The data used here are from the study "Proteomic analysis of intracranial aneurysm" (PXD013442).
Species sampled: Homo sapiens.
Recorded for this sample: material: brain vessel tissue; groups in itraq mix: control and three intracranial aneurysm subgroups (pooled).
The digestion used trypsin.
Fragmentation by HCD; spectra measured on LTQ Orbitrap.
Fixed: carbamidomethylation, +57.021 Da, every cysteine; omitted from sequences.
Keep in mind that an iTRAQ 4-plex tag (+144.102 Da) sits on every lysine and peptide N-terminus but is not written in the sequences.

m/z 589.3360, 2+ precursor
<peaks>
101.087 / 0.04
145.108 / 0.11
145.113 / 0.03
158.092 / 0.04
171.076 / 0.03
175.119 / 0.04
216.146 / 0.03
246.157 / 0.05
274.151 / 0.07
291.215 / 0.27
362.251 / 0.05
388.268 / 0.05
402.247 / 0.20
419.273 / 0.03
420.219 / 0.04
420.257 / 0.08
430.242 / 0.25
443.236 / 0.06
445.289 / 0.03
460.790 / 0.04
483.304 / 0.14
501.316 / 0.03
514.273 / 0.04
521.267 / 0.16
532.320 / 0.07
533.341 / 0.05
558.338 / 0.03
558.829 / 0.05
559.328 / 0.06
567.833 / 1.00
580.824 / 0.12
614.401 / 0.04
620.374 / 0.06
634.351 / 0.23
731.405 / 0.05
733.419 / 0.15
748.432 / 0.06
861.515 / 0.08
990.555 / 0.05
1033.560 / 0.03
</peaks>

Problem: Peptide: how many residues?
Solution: 8 amino acid residues.

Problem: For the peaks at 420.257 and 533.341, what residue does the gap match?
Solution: With a residue mass of 113.084, leucine or isoleucine (L/I) matches the gap of 113.084.

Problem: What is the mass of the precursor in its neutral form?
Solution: In daltons, 1176.657, from (m/z − 1.00728) × 2.

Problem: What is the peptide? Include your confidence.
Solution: {"AVDQSIEK": 0.99}

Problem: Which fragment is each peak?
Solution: y1 at 291.215, y2 at 420.257, y3 at 533.341, y4 at 620.374, y5 at 748.432, b1 at 216.146, b3 at 430.242, y5-NH3 at 731.405, a3 at 402.247, p-NH3^2 at 580.824, tag ion at 145.108

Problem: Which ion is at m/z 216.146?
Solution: At m/z 216.146: b1, corresponding to the first residue (A), charge 1+.

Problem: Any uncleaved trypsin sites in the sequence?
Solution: Count: 0.